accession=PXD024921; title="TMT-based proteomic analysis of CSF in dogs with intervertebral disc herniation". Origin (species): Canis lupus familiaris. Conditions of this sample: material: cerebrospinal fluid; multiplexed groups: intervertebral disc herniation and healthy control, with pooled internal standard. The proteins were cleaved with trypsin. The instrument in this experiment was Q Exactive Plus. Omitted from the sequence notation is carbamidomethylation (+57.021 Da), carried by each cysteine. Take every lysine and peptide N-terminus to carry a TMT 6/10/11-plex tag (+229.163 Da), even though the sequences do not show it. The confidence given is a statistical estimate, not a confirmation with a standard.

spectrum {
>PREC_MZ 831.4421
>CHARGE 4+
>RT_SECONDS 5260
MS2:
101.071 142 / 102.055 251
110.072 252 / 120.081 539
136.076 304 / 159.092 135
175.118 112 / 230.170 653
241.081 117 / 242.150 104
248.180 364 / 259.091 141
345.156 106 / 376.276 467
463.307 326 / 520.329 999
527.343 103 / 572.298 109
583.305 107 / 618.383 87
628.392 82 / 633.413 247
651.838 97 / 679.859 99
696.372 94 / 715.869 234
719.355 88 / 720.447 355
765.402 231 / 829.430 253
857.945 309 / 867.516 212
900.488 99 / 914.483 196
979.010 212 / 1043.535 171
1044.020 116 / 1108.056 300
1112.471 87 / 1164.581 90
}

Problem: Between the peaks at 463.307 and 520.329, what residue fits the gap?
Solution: The spacing of 57.022 matches glycine (G), whose residue mass is 57.021.

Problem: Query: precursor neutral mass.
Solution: Result 3321.739 Da; calc: (m/z − 1.00728) × 4.

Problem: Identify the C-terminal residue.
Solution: K (lysine).

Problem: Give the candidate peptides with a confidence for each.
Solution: SHELQLNNHQVQGLEEELQFSLGSK
Confidence: very high

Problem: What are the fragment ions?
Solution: imm. Q at 101.071 | imm. E at 102.055 | imm. H at 110.072 | imm. F at 120.081 | intact tag at 230.170 | int(EE-H2O) at 241.081 | int(LQ) at 242.150 | int(EE) at 259.091 | y1 at 376.276 | y2 at 463.307 | y3 at 520.329 | b13+++ at 572.298 | b3 at 583.305 | y4 at 633.413 | b9++ at 651.838 | b10++ at 715.869 | y5 at 720.447 | b11++ at 765.402 | b12++ at 829.430 | b13++ at 857.945 | y6 at 867.516 | b14++ at 914.483 | b15++ at 979.010 | b16++ at 1043.535 | b17++ at 1108.056 | b18++ at 1164.581

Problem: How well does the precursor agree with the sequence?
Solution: The calculated value is m/z 831.4413, and the resulting error is +1.0 ppm.

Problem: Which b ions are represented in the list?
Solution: b3, b9, b10, b11, b12, b13, b14, b15, b16, b17 and b18.